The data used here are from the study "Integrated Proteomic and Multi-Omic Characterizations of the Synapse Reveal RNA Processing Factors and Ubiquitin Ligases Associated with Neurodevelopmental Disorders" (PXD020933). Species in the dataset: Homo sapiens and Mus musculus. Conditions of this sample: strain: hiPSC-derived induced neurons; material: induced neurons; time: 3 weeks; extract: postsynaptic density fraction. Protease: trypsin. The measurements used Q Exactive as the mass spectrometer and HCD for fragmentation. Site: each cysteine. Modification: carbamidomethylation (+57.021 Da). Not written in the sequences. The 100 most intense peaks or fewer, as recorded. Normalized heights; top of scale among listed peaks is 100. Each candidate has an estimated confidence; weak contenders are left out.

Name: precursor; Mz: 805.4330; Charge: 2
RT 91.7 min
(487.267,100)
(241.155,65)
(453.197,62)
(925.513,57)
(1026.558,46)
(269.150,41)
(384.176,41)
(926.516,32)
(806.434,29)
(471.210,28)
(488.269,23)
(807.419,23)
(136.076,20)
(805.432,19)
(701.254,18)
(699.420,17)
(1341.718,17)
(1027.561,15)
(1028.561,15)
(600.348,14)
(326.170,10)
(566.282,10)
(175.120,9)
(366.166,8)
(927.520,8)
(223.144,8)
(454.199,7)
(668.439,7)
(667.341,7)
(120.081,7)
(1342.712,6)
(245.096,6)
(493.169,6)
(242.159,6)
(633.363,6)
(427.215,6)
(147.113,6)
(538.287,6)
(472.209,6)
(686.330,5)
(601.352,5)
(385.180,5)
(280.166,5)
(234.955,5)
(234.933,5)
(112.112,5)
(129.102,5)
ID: (+26)-ELDSITPEVLPGWK
Probability correct: 0.90
PTMs: an acetaldehyde adduct on the N-terminus; Mass error: +7.2 ppm; Explained intensity: 79%; Cleavages seen: 9 of 13; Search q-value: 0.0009; Observed mass: 1608.851 Da; Order taken from the database: E1-L2, P7-E8, P11-W13
Assigned peaks: 129.102: y1-H2O; 147.113: y1; 241.155: a2; 242.159: a2 iso1; 269.150: b2; 326.170: int. PEV; 366.166: b3-H2O; 384.176: b3; 385.180: b3 iso1; 453.197: b4-H2O; 454.199: b4-H2O iso1; 471.210: b4; 472.209: b4 iso1; 487.267: y4; 488.269: y4 iso1; 566.282: b5-H2O; 600.348: y5; 601.352: y5 iso1; 699.420: y6; 805.432: parent²⁺; 925.513: y8; 926.516: y8 iso1; 927.520: y8 iso2; 1026.558: y9; 1027.561: y9 iso1; 1028.561: y9 iso2; 1341.718: y12; 1342.712: y12 iso1